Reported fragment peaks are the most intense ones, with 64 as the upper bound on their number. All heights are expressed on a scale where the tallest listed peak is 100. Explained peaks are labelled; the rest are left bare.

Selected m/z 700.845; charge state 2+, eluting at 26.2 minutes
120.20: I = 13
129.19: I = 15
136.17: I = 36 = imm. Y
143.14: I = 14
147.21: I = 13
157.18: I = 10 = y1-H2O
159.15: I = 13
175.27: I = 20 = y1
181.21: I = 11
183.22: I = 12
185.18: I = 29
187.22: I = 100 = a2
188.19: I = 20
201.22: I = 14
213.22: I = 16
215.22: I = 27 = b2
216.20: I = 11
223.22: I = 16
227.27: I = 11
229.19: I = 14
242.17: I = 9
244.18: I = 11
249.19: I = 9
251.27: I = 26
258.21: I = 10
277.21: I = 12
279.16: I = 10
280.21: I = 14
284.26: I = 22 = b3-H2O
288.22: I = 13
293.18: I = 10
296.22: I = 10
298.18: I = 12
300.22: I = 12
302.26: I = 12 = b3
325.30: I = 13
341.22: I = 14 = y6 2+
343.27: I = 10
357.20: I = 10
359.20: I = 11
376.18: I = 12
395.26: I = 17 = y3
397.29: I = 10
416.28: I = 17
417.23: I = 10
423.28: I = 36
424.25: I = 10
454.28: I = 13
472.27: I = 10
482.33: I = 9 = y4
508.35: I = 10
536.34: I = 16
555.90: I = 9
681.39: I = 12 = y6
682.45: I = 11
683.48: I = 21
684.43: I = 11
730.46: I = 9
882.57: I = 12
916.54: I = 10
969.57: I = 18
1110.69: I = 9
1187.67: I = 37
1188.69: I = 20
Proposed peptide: TISMSSIAQSGYR
ID confidence: 99%
Modified residues: none
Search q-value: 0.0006
Source protein: Mitochondrial import receptor subunit TOM40 homolog 1 (408284, A0A7M7R299)
Organism: Apis mellifera
Precursor neutral mass: 1399.675 Da
Specificity: one end was not made by the enzyme

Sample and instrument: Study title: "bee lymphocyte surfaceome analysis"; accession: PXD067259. The sample was sourced from Apis mellifera. Hemolymph hemocytes pelleted, washed with EDTA-DPBS or EDTA-ABC, cell-surface shaving with trypsin 1 h at 37°C, supernatant further digested 16 h, Omix tip cleanup; nano LC (uPAC column) on Orbitrap Exploris 240, 60 min DDA shotgun. Sample details: material: hemocytes; extract: cell-surface tryptic shaving peptides. Digestion of the proteins employed trypsin. Note that the data were acquired on Orbitrap Exploris 240 with HCD fragmentation. MS2 resolution: low (0.5 m/z tolerance).